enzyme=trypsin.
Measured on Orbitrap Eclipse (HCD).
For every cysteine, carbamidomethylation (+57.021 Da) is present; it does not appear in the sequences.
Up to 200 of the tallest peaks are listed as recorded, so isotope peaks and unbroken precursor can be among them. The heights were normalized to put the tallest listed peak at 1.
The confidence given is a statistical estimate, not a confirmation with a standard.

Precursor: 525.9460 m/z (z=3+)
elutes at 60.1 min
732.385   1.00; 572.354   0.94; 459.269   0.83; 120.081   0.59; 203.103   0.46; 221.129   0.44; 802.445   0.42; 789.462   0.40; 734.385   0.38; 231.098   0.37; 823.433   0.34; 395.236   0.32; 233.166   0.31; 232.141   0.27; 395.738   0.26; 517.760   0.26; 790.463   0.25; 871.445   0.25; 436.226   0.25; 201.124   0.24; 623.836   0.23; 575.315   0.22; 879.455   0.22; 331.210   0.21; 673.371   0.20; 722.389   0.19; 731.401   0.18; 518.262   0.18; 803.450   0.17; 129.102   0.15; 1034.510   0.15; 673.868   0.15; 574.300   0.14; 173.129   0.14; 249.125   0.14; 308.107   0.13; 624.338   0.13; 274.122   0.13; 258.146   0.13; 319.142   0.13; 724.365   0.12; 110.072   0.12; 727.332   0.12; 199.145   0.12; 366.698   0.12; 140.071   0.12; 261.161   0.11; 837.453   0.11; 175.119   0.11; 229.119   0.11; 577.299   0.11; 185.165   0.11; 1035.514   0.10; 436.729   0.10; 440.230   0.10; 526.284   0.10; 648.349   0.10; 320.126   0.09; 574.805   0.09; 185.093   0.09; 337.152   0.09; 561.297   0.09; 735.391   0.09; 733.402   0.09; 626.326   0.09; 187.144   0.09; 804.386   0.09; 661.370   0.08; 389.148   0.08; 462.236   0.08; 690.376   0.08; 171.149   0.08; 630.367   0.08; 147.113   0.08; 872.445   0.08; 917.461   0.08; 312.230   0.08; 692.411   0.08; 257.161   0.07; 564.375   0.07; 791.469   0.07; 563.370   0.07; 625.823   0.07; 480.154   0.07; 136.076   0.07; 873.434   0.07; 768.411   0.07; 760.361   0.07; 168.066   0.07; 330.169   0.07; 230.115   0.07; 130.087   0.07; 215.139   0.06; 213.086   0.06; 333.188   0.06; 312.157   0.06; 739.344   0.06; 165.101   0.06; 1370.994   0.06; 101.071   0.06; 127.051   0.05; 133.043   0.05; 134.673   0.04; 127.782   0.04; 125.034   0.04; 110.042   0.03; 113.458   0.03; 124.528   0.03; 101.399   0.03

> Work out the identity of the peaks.
- 147.113: y1 +K
- 734.385: y7
- 871.445: y8 +H
- 436.226: y8(2+)
- 1034.510: y9 +Y
- 517.760: y9(2+)
- 574.300: y10(2+) +I
- 623.836: y11(2+) +V
- 673.371: y12(2+) +V
- 231.098: b2 +TE
- 330.169: b3 +V
- 129.102: y1-H2O
- 130.087: y1-NH3
- 257.161: y2-H2O
- 258.146: y2-NH3
- 213.086: b2-H2O
- 312.157: b3-H2O
- 203.103: a2
- 312.230: VVI internal
- 101.071: immonium Q
- 110.072: immonium H
- 136.076: immonium Y
- 436.729: y8(2+) M+1
- 518.262: y9(2+) M+1
- 574.805: y10(2+) M+1
- 624.338: y11(2+) M+1
- 673.868: y12(2+) M+1
- 735.391: y7 M+1
- 872.445: y8 M+1
- 1035.514: y9 M+1

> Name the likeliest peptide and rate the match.
- TEVVIYHGMSALQK, 0.99
Likely also present: GDFCIQVGR/2 at m/z 526.25, with y1 175.119, y2 232.141, b3 320.126, y3 331.210, y4 459.269, b4 480.154, y5 572.354, y6 732.385, y7 879.455